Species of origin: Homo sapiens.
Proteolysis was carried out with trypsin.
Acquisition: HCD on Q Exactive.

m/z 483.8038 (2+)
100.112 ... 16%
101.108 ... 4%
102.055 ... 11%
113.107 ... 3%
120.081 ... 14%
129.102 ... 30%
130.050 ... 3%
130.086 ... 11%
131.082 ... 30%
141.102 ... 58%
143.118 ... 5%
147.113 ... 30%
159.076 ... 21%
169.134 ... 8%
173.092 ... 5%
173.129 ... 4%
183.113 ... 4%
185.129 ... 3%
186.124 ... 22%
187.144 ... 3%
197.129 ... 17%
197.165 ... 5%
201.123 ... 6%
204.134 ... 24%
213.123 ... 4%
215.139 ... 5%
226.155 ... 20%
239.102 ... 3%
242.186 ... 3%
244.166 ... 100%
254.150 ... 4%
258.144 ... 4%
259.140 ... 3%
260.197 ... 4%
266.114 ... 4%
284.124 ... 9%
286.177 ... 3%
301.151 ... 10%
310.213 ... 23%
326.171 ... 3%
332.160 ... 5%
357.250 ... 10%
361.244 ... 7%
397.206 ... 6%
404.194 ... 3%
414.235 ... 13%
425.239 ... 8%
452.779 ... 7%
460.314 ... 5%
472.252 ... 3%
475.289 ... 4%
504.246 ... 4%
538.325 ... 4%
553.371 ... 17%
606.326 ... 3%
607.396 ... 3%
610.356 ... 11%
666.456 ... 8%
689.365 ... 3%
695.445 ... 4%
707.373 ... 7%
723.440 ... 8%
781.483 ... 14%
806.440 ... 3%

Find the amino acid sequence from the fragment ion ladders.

With a charge of 2+, the precursor at m/z 483.8038 amounts to 965.593 Da as a neutral molecule.

The y ladder begins at 19.018 (water plus a proton) and is read from the C-terminus:
y1 147.113: +128.095 = K
y2 244.166: +97.053 = P
y3 357.250: +113.084 = L/I
y5 553.371: +196.121 = perhaps P + V (order unknown)
y6 666.456: +113.085 = L/I
y7 781.483: +115.027 = D
Interval from the last y ion to the full peptide (MH+): 185.12 = K with the terminal +57.02

b series | from N-terminus | start H+ (1.007):
b1 186.124: +185.117 = K with the terminal +57.02
b2 301.151: +115.027 = D
b3 414.235: +113.084 = L/I
b5 610.356: +196.121 = perhaps P + V (order unknown)
b6 723.440: +113.084 = L/I
Subtract the last b ion from the whole peptide (MH+, less water): 225.15 = perhaps K + P (order unknown)

Partial sequence: [+57.0215]-KDL{196.121}LPK. Leu and Ile weigh the same, so both are written L.

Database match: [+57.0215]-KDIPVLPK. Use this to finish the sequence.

- PV: calculated 196.121, observed 196.121
Peptide mass: 965.591 Da (calculated).

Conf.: fairly confident
Ion assignments: 101.108: imm K, 129.102: y(1)-18, 130.086: y(1)-17, 147.113: y(1), 186.124: b(1), 226.155: y(2)-18, 244.166: y(2), 284.124: b(2)-17, 301.151: b(2), 310.213: internal IPV, 326.171: internal DIP, 357.250: y(3), 397.206: b(3)-17, 414.235: b(3), 425.239: internal DIPV, 475.289: parent-17^2, 553.371: y(5), 610.356: b(5), 666.456: y(6), 695.445: a(6), 723.440: b(6), 781.483: y(7)